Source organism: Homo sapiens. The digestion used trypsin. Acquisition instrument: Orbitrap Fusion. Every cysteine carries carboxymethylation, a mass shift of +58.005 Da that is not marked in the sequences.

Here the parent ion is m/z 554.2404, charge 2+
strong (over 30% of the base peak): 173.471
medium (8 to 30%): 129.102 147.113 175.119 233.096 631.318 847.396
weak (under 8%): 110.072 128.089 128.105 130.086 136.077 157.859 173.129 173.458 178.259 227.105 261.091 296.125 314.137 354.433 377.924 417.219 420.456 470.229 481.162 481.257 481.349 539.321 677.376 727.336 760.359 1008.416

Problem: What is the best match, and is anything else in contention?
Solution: VCSELDNNR
Reliability: very high

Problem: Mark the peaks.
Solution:
- y1, 175.119
- a2, 233.096
- b2, 261.091
- y5, 631.318
- y6, 760.359
- y7, 847.396
- y8, 1008.416

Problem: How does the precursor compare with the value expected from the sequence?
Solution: Error 0.0 ppm vs. calculated m/z 554.2404.

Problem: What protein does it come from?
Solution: Epidermal growth factor receptor substrate 15 (EPS15, P42566), residues 585 to 593.

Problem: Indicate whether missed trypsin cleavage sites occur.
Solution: None.